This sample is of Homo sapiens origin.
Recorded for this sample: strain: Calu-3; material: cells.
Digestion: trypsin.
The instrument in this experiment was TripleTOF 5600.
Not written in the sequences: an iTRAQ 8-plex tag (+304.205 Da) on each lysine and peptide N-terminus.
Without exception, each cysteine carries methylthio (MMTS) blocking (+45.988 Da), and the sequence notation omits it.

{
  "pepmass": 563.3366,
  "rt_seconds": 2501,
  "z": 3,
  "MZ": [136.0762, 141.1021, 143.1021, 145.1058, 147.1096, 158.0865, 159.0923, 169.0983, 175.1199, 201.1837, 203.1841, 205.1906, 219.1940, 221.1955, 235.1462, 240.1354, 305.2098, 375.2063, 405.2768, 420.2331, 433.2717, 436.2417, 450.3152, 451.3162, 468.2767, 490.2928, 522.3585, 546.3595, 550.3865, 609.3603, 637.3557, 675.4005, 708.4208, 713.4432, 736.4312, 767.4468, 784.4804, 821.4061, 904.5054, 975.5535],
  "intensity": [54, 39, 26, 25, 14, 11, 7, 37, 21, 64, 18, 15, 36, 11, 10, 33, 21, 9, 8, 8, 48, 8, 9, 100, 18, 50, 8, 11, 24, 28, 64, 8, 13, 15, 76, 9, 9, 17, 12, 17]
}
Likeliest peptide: QGFVPAAYVK, 0.99
Theoretical neutral mass: 1686.9919 Da; Explained intensity: 65%; Protein's organism: Homo sapiens
Annotation: 136.0762 immonium Y, 141.1021 internal PA-CO, 169.0983 internal PA, 240.1354 internal PAA, 305.2098 intact tag, 405.2768 a1+, 433.2717 b1+, 451.3162 y1+, 468.2767 y6-NH3++, 490.2928 b2+, 550.3865 y2+, 609.3603 a3+, 637.3557 b3+, 713.4432 y3+, 736.4312 b4+, 767.4468 y4-NH3+, 784.4804 y4+, 904.5054 b6+, 975.5535 b7+